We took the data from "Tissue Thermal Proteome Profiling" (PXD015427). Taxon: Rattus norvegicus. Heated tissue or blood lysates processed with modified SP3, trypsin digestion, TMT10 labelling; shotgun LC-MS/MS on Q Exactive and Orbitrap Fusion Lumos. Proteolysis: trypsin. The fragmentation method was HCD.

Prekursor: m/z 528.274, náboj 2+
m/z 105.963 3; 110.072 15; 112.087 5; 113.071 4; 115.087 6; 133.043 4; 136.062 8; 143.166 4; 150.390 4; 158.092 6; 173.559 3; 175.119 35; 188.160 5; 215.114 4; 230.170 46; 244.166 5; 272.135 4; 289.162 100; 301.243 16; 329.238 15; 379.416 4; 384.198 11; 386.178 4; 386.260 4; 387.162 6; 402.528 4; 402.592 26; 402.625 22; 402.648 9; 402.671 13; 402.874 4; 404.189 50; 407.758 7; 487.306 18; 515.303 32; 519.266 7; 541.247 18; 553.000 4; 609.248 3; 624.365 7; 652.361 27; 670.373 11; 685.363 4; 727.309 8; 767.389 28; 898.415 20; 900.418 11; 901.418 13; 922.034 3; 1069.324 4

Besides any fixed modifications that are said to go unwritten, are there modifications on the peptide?
Yep: a TMT 6/10/11-plex tag on the N-terminus and deamidation on N5.

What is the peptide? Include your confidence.
(+229.16)-VGEHN(+0.98)GGR
Match probability: 99%

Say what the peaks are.
H immonium = 110.072 | R-NH3 immonium = 112.087 | y1-NH3 = 158.092 | y1 = 175.119 | y2-NH3 = 215.114 | cleaved tag = 230.170 | y3-NH3 = 272.135 | y3 = 289.162 | a1 = 301.243 | b1 = 329.238 | b5^2 = 384.198 | y4-H2O = 386.178 | b2 = 386.260 | y4-NH3 = 387.162 | y4 = 404.189 | a3 = 487.306 | b3 = 515.303 | precursor-H2O^2 = 519.266 | y5 = 541.247 | a4 = 624.365 | b4 = 652.361 | y7 = 727.309 | b5 = 767.389

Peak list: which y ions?
y1, y3, y4, y5 and y7.